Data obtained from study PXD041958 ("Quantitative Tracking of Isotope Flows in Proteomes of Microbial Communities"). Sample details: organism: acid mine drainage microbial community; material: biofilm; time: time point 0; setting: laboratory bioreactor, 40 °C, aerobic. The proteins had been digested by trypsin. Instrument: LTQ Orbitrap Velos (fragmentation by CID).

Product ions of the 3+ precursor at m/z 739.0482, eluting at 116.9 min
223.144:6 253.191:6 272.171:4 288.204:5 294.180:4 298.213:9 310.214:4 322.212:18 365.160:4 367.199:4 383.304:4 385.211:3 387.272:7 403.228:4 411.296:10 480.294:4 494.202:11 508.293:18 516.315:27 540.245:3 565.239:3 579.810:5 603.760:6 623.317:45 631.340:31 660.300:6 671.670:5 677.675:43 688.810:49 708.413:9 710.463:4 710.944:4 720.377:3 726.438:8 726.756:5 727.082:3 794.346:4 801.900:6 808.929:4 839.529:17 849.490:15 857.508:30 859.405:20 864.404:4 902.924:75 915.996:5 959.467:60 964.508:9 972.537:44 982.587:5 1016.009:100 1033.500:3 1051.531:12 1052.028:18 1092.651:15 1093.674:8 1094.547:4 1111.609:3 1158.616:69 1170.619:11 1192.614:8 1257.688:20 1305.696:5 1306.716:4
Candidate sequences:
#1 IAILSDILGIEDHLGDMDFK | 60%
#2 IAILSDILGLEDHLGDMDFK | 40%
Assignments (first sequence):
- 294.18: y_2
- 298.21: b_3
- 383.30: a_4
- 411.30: b_4
- 540.25: y_4
- 603.76: y_10^2
- 660.30: y_11^2
- 677.68: y_18^3
- 688.81: y_12^2
- 726.44: b_7
- 801.90: y_14^2
- 839.53: b_8
- 859.41: y_15^2
- 902.92: y_16^2
- 959.47: y_17^2
- 1016.01: y_18^2
- 1051.53: y_19^2
- 1052.03: y_19^2 iso1